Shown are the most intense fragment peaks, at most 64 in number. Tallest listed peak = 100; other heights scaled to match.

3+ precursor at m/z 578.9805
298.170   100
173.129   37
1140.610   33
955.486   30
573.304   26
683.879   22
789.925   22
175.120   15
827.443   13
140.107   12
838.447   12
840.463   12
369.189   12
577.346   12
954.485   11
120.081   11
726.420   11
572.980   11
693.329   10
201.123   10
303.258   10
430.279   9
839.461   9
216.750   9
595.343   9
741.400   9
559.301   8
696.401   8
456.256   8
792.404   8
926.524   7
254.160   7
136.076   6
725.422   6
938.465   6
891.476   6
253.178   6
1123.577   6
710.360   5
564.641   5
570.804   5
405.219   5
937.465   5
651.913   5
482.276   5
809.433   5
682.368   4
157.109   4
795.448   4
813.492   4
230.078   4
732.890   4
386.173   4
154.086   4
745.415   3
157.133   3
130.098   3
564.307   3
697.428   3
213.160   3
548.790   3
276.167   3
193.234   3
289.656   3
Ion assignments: 136.08 is imm. Y, 157.11 is y1-H2O, 175.12 is y1, 254.16 is b2, 276.17 is y2, 289.66 is y4-NH3(2+), 298.17 is y4(2+), 369.19 is b3, 405.22 is y6(2+), 456.26 is y11(3+), 482.28 is b4, 570.80 is b10(2+), 572.98 is p-H2O(3+), 573.30 is p-NH3(3+), 577.35 is b5-H2O, 683.88 is y11(2+), 693.33 is y5-NH3, 696.40 is b6, 710.36 is y5, 732.89 is y12-NH3(2+), 741.40 is y12(2+), 789.93 is y13(2+), 792.40 is y6-NH3, 809.43 is y6, 827.44 is b7, 891.48 is y7-NH3, 926.52 is b8, 1123.58 is b10-NH3, 1140.61 is b10
Putative peptide: RPDLLTMVVDYRTR [very high, 99%]
Formula: C75H127N23O22S
Calculated monoisotopic mass: 1733.9247 Da
Share of listed intensity explained: 57%
Backbone bonds with an ion: 11 of 13
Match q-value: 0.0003
From protein: Astrocytic phosphoprotein PEA-15 (PEA15, Q15121)
Species: Homo sapiens
Residues the ladder does not order: L5-T6, Y11-R12

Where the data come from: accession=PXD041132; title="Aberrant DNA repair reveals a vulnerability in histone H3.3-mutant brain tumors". The sample analysed here came from Homo sapiens. The protease here was trypsin. Peptides were fragmented with HCD and the spectra were recorded on Q Exactive HF.